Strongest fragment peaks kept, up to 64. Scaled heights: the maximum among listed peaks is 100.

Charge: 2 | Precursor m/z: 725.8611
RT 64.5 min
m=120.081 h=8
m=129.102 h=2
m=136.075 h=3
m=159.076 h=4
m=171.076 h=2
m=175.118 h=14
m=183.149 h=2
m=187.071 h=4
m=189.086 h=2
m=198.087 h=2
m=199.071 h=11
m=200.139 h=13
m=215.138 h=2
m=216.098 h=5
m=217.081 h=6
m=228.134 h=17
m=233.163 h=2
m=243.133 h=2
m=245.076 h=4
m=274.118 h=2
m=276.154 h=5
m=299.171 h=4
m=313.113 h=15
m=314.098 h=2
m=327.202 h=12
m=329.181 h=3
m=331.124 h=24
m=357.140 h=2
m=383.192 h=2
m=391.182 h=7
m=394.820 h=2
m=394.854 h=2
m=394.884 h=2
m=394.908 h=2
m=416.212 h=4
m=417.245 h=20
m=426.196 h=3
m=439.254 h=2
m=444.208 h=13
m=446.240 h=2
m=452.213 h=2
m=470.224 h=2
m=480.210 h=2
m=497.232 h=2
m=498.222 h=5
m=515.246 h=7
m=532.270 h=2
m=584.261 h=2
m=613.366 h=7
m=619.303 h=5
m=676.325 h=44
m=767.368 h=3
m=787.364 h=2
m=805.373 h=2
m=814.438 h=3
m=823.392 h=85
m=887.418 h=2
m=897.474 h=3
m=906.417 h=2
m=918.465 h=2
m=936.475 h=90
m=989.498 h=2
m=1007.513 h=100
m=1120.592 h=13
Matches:
1) DTNLALFGSDIER | very high, 99%
Modified residues: none; Chemical formula: C62H99N17O23; Precursor error: -1.6 ppm; Intensity explained: 84%; Bonds covered: 10 of 12; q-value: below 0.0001; Neutral mass: 1449.708 Da; Order not shown by the fragments: D1-T2, I11-E12
Fragment ions: imm(F) (120.081), y(1) (175.118), a(2) (189.086), TN-H2O internal (198.087), b(2)-H2O (199.071), NL-CO internal (200.139), IE-CO internal (215.138), TN internal (216.098), b(2) (217.081), NL internal (228.134), IE internal (243.133), NLA internal (299.171), b(3)-H2O (313.113), b(3)-NH3 (314.098), TNL internal (329.181), b(3) (331.124), a(4) (416.212), y(3) (417.245), b(4)-H2O (426.196), b(4) (444.208), b(5)-H2O (497.232), b(5)-NH3 (498.222), b(5) (515.246), y(4) (532.270), y(5) (619.303), y(6) (676.325), y(7) (823.392), y(8)-H2O (918.465), y(8) (936.475), y(9)-H2O (989.498), y(9) (1007.513), y(10) (1120.592)

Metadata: Sample organism: Schistosoma mansoni. Experimental condition: material: esophageal fragment of adult worm; time: adult, 45 days after mouse infection. Digestion enzyme: trypsin. MS/MS acquired on Q Exactive HF.